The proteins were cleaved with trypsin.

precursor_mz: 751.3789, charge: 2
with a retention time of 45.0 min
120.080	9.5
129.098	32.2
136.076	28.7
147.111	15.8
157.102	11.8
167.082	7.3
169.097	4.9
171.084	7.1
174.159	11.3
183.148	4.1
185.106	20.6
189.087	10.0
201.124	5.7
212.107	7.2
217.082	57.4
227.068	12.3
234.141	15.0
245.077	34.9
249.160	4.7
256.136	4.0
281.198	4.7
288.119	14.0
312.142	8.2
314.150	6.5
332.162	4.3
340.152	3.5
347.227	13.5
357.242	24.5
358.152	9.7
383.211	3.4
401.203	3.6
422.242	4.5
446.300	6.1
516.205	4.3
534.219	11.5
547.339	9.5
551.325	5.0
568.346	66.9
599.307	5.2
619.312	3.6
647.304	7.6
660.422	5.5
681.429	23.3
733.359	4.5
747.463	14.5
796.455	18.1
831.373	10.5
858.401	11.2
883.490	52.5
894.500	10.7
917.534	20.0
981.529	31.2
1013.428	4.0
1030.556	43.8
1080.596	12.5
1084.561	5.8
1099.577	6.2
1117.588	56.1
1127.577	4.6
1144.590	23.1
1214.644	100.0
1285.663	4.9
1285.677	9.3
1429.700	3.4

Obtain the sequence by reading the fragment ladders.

Given a precursor m/z of 751.3789 and a charge of 2+, the neutral mass equals 1500.743 Da.

Series: y; read from: C-terminus; start: water plus a proton (19.018):
y1 147.111: +128.093 = K
y2 234.141: +87.030 = S
y3 347.227: +113.086 = L/I
y4 446.300: +99.073 = V
y5 547.339: +101.039 = T
y6 660.422: +113.083 = L/I
y7 747.463: +87.041 = S
y8 894.500: +147.037 = M(+15.99)
y9 981.529: +87.029 = S
y10 1144.590: +163.061 = Y
Last y ion to MH+: 357.16 = a gap that this step does not resolve

Putting the steps together: (357.16 Da)YSM[Oxidation]SLTVLSK. This is not a full sequence. I and L are not distinguished.

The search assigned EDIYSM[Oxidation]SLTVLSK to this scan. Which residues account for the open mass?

357.16 = EDI (calculated 357.154)
Peptide mass: 1500.738 Da (calculated).

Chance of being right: 99%
Assignments: 147.111 is y1+ | 234.141 is y2+ | 347.227 is y3+ | 446.300 is y4+ | 547.339 is y5+ | 660.422 is y6+ | 747.463 is y7+ | 894.500 is y8+ | 981.529 is y9+ | 1144.590 is y10+ | 245.077 is b2+ | 917.534 is y9-CH4SO+ | 1080.596 is y10-CH4SO+ | 1127.577 is y10-NH3+ | 227.068 is b2-H2O+ | 340.152 is b3-H2O+ | 217.082 is a2+ | 136.076 is imm Y